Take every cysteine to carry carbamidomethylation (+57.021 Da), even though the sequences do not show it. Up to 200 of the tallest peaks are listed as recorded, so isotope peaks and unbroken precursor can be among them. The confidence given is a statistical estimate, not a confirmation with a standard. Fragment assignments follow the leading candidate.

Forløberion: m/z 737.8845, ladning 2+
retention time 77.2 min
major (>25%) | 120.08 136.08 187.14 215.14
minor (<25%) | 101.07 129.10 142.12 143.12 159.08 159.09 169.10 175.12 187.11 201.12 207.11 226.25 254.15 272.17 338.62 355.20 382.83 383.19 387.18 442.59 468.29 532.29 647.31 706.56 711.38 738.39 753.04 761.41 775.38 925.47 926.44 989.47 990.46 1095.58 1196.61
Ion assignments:
mz,ion
175.12,y1 +R
272.17,y2 +P
532.29,y4 +M(ox)L
647.31,y5 +D
775.38,y6 +Q
989.47,y8 +DV
215.14,b2 +TL
711.38,y6-64
1095.58,y10-64
1196.61,y11-64
355.20,b4-18
468.29,b5-18
925.47,b9-18
926.44,b9-17
187.14,a2
159.08,int(TG)
387.18,int(TGLD)
101.07,immonium Q
990.46,y8 M+1
Proposed peptide: TLTGLDVQDM(ox)LPR
P(correct): 99%
Alternative assignments: nothing close
Mods: oxidation on M10; Formula: C62H107N17O22S; Theoretical neutral mass: 1473.7497 Da; Error: +3.2 ppm; Cleavages seen: 7 of 12; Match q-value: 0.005; Peptide ends: one end was not made by the enzyme

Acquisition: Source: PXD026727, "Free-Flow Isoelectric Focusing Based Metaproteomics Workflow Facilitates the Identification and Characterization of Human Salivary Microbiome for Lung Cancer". Saliva pellets cleaned by differential centrifugation and 5 µm filtration, FFIEF fractionated into 8 pooled fractions, SDS/urea lysis, FASP trypsin digestion; EASY-nLC 1000 with Q Exactive Plus, 120 min gradient, positive mode, top-20 DDA. Protease used: trypsin. Fragmentation: HCD; instrument: Q Exactive Plus.